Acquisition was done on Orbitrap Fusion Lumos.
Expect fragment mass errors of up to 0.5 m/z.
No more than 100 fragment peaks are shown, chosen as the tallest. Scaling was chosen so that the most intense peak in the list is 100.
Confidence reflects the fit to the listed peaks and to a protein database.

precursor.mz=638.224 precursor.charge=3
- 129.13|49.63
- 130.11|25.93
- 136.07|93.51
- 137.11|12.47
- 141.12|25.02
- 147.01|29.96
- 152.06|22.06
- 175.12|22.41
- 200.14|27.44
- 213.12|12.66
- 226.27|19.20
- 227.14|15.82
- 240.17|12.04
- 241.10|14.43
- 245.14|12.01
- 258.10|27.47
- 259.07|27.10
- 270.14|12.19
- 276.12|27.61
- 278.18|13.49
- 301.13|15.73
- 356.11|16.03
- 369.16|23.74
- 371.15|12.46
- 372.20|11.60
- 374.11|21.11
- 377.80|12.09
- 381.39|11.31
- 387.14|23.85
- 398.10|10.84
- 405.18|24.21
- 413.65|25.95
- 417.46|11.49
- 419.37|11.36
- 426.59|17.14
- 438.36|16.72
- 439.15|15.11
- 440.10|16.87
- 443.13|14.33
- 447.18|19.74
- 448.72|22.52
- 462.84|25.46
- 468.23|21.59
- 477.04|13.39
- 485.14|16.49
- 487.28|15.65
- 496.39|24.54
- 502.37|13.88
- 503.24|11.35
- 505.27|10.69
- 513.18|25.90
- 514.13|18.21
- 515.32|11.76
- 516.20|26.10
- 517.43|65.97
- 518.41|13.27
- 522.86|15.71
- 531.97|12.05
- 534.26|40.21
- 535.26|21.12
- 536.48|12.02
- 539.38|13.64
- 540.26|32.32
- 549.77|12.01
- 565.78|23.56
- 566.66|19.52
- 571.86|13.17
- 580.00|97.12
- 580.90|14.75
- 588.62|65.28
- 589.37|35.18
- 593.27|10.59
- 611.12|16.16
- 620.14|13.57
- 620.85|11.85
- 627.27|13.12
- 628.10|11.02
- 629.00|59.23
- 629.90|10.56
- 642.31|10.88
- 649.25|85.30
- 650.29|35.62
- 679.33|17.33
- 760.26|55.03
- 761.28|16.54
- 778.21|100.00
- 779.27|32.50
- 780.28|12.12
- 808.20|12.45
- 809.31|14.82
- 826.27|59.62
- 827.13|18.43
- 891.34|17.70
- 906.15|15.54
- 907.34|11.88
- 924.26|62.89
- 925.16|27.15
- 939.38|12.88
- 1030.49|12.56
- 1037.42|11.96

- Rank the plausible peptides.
  KAS[Phospho]EDES[Phospho]DLEDEEEK
ID confidence: secure
Lower-ranked matches: n/a

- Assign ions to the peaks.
    129.13 y1-H2O
  147.01 y1
  200.14 b2
  258.10 y2-H2O
  276.12 y2
  387.14 y3-H2O
  405.18 y3
  462.84 b8-H3PO4++
  513.18 b5-H3PO4
  516.20 y4-H2O
  534.26 y4
  611.12 b5
  649.25 y5
  650.29 y5 iso1
  760.26 y6-H2O
  778.21 y6
  779.27 y6 iso1
  891.34 y7
  924.26 b8-H3PO4
  925.16 b8-H3PO4 iso1

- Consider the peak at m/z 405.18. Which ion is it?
  mz=405.18; ion=y3; description=the last 3 residues (EEK), charge 1+

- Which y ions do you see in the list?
  y1, y2, y3, y4, y5, y6 and y7.

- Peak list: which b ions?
  b2 and b5.

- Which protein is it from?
  DNA replication licensing factor MCM3 (Mcm3, P25206), residues 666 to 680.